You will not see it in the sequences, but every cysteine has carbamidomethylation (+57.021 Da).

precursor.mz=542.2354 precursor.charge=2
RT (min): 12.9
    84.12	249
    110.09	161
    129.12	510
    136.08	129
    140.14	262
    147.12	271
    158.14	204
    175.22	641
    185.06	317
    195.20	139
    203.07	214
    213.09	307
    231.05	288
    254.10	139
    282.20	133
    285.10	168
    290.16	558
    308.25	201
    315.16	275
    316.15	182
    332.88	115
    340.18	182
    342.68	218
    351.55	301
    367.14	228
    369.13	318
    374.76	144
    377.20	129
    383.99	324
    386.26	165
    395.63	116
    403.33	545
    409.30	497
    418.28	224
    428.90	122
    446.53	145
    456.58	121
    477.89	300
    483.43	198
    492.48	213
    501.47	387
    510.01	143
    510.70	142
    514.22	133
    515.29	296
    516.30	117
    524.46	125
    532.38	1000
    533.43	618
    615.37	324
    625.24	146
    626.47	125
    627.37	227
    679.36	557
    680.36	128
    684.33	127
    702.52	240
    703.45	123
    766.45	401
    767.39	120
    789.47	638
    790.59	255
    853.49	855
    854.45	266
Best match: ETSSM(ox)ELDR, 99%
Error: +1.1 ppm | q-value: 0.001 | Source protein: Elongation of fatty acids protein (TGME49_205350, A0A125YTU8) | Taxon: Toxoplasma gondii | Neutral mass: 1082.456 Da
Assigned peaks:
175.22	y1
403.33	y3
532.38	y4
679.36	y5
766.45	y6
383.99	y6 2+
853.49	y7
477.89	y8 2+
231.05	b2
158.14	y1-NH3
386.26	y3-NH3
515.29	y4-NH3
213.09	b2-H2O
377.20	a4
290.16	y2 or a3
516.30	y4-NH3 isotope
680.36	y5 isotope
767.39	y6 isotope
854.45	y7 isotope

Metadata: The biological source of the sample is Toxoplasma gondii. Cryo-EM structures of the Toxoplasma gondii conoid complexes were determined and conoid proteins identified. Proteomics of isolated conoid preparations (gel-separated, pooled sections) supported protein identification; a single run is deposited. Digestion was done with trypsin. Tandem mass spectra were obtained on Orbitrap Eclipse. MS2 resolution: low (0.5 m/z tolerance).